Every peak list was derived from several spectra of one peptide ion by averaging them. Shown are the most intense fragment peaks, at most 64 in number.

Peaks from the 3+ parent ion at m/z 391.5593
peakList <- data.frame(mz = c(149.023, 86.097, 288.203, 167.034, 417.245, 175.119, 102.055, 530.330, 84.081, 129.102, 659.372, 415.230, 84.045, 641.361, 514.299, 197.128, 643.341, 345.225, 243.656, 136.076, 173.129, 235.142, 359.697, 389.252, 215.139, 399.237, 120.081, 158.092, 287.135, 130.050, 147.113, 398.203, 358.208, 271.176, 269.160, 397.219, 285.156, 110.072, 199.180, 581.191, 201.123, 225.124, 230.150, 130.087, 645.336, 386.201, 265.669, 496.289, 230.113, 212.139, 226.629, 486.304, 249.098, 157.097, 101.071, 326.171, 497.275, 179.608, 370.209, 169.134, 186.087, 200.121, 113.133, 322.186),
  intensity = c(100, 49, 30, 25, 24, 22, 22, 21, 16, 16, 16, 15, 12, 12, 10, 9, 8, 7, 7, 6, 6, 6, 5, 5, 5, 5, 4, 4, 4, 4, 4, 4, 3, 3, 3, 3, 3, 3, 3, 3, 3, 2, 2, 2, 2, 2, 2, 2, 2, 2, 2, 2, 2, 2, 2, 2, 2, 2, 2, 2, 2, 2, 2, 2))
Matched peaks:
y1 +R 175.119
y2 +I 288.203
y3 +E 417.245
y4 +L 530.330
y4++ 265.669
y5 +E 659.372
b2 +KT 230.150
b3 +Q 358.208
b3++ 179.608
b4 +G 415.230
b5 +V 514.299
b6 +E 643.341
y1-NH3 158.092
y2-NH3 271.176
y3-H2O 399.237
y3-H2O++ 200.121
y5-H2O 641.361
b2-H2O 212.139
b4-H2O 397.219
b4-NH3 398.203
b5-H2O 496.289
b5-NH3 497.275
a5 486.304
internal-GV-CO 129.102
internal-GV 157.097
internal-QG 186.087
internal-TQ 230.113
internal-QGV 285.156
internal-TQG 287.135
internal-TQGV 386.201
immonium E-H2O 84.045
immonium K-NH3 84.081
immonium L/I 86.097
immonium Q 101.071
immonium E 102.055
Interpretation: KTQGVELEIR
Certainty: very high, 99%
Elemental formula: C50H89N15O17
Bond coverage: 8 of 9
From protein: Outer membrane lipoprotein SlyB (slyB, P0A905)
Location: 108-117
Order taken from the database: K1-T2

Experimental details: Species of origin: Escherichia coli. The fragments were produced by HCD.